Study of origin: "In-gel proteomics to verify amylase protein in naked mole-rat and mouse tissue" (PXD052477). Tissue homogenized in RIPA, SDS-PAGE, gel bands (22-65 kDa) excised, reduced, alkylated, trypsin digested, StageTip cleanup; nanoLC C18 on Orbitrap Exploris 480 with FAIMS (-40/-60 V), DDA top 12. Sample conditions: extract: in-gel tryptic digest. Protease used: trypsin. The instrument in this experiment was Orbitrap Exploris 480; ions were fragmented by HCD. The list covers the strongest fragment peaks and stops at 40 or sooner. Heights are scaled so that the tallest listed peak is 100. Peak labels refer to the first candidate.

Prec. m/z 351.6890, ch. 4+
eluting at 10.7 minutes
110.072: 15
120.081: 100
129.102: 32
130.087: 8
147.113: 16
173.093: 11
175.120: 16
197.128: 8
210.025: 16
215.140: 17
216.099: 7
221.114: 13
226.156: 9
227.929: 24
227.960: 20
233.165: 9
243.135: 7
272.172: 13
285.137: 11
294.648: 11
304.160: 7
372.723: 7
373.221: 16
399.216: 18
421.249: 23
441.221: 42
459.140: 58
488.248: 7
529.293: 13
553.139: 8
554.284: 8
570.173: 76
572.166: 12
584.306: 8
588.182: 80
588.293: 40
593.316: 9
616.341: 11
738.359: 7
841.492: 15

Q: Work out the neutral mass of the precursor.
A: Subtract 1.00728 from the m/z and multiply the result by 4: 1402.727 Da.

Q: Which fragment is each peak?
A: 175.120 y1 | 272.172 y2 | 373.221 y3 | 488.248 y4 | 616.341 y5 | 372.723 y6^2 | 841.492 y7 | 421.249 y7^2 | 593.316 y10^2 | 584.306 y10-18^2 | 120.081 imm. F

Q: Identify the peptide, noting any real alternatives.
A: FAESQPKKDTPR [99%]

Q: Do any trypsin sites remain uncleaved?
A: Missed sites: 2, after K7 and K8.